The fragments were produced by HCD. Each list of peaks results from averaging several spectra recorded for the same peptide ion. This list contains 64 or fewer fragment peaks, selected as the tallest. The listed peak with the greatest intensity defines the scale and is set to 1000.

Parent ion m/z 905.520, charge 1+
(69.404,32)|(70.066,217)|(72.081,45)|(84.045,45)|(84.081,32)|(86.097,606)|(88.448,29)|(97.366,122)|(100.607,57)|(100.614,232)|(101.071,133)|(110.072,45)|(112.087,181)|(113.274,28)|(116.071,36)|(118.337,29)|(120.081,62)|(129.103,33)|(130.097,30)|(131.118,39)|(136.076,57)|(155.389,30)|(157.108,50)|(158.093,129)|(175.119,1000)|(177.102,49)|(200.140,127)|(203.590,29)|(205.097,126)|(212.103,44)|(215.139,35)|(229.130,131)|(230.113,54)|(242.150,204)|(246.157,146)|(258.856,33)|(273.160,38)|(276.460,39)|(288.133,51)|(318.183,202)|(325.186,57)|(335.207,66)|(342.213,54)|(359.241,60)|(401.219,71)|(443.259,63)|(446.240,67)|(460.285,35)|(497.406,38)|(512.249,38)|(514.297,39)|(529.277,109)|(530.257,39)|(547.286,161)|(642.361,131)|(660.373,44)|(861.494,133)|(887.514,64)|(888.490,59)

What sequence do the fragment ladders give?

Precursor m/z 905.520, charge 1+, neutral mass 904.513 Da.

y ladder, starting at 19.018 for water plus a proton, read from the C-terminus:
y1 175.119: +156.101 = R
y2 246.157: +71.038 = A
y3 359.241: +113.084 = L/I
y4 460.285: +101.044 = T
From the final y ion to the whole peptide (MH+): 445.23 = a gap, not read here

b series, N-terminal end first, starting from the mass of a proton (1.007):
b2 205.097: +204.090 = a gap that fits F + G (order open)
b3 318.183: +113.086 = L/I
b4 446.240: +128.057 = Q
b5 547.286: +101.046 = T
b6 660.373: +113.087 = L/I
Difference between MH+ less water and the last b ion: 227.14 = a gap that fits A + R, or L/I + N, or Q + V (order open)

These singly charged ions give only part of the sequence: <gap 204.090>LQTLAR. I and L are not distinguished.

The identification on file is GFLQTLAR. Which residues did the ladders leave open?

204.090 Da is GF, whose residues add up to 204.090.
The whole peptide comes to 904.513 Da, against 904.513 measured.

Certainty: near certain
Peak assignments:
mz,ion
175.119,y(1)
86.097,immonium L/I
242.150,int(LQ)
318.183,b(3)
112.087,immonium R-NH3
547.286,b(5)
246.157,y(2)
101.071,immonium Q
642.361,b(6)-H2O
205.097,b(2)
529.277,b(5)-H2O
446.240,b(4)
887.514,precursor-H2O
443.259,y(4)-NH3
120.081,immonium F
359.241,y(3)
888.490,precursor-NH3
230.113,int(QT)
157.108,y(1)-H2O
177.102,a(2)
84.045,immonium Q-NH3
212.103,int(QT-H2O)
660.373,b(6)
530.257,b(5)-NH3
215.139,int(TL)
460.285,y(4)